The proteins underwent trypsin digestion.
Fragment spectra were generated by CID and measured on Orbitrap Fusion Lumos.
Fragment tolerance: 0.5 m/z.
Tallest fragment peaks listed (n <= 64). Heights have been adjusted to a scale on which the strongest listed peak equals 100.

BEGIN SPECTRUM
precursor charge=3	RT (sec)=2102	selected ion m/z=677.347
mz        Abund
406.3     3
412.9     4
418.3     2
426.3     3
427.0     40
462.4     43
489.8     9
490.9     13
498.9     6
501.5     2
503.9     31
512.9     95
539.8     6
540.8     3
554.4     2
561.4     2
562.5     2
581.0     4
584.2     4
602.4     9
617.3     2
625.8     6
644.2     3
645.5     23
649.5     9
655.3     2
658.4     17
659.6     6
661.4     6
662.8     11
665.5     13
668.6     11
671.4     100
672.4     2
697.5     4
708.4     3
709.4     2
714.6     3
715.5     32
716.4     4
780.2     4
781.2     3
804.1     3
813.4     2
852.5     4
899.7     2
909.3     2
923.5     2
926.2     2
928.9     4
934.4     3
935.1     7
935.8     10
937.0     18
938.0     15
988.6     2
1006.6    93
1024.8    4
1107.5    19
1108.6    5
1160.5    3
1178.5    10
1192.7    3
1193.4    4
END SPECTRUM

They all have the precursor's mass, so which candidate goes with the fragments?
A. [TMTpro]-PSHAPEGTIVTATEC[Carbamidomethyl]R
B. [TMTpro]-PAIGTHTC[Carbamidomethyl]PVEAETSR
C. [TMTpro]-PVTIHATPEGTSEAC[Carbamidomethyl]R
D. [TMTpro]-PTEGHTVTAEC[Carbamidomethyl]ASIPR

C fits best.

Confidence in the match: 99%
Peak labels:
- y(3), 406.3
- b(5)²⁺, 427.0
- b(6)²⁺, 462.4
- b(2), 501.5
- y(9)²⁺, 503.9
- b(7)²⁺, 512.9
- b(3), 602.4
- b(9)²⁺, 625.8
- b(10)-H2O²⁺, 645.5
- y(12)-H2O²⁺, 649.5
- y(12)²⁺, 658.4
- precursor-H2O³⁺, 671.4
- b(4)-H2O, 697.5
- b(4), 715.5
- b(4)+i, 716.4
- b(5), 852.5
- b(6), 923.5
- b(7)-H2O or y(9), 1006.6
- b(7), 1024.8
- y(10), 1107.5
- y(10)+i, 1108.6
- y(11), 1178.5